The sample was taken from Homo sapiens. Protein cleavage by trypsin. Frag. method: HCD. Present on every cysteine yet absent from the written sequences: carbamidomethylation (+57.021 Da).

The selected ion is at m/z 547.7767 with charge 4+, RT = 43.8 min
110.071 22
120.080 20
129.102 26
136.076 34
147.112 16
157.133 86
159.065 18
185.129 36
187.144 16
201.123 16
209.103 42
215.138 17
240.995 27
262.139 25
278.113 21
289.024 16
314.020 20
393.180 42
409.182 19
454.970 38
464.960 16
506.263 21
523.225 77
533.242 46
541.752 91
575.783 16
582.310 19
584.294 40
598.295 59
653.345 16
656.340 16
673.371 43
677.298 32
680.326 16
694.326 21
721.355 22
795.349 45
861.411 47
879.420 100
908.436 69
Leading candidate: HAAENPGKYNILGTNTIMDK via the M+1 peak
Probability correct: 90%
Modifications: none | Bonds covered: 12 of 19 | Protein: Heterogeneous nuclear ribonucleoprotein U (HNRNPU, Q00839) | Residues: 517-536 | Taxon: Homo sapiens | Measured neutral mass: 2187.078 Da (M+1 peak) | Residues the ladder does not order: H1-A2, A3-E4, P6-G7, K8-N10, G13-T14, N15-T16
Fragment annotation:
110.071 22 imm. H
120.080 20 unknown
129.102 26 y(1)-H2O
136.076 34 imm. Y
147.112 16 y(1)
157.133 86 unknown
159.065 18 unknown
185.129 36 unknown
187.144 16 internal-TI-CO
201.123 16 unknown
209.103 42 b(2)
215.138 17 internal-TI
240.995 27 unknown
262.139 25 y(2)
278.113 21 internal-YN
289.024 16 unknown
314.020 20 unknown
393.180 42 y(3)
409.182 19 b(4)
454.970 38 unknown
464.960 16 unknown
506.263 21 y(4)
523.225 77 b(5)
533.242 46 b(10)-NH3++
541.752 91 b(10)++
575.783 16 unknown
582.310 19 unknown
584.294 40 unknown
598.295 59 b(11)++
653.345 16 unknown
656.340 16 unknown
673.371 43 unknown
677.298 32 b(7)
680.326 16 unknown
694.326 21 unknown
721.355 22 y(6)
795.349 45 unknown
861.411 47 y(8)-H2O
879.420 100 y(8)
908.436 69 unknown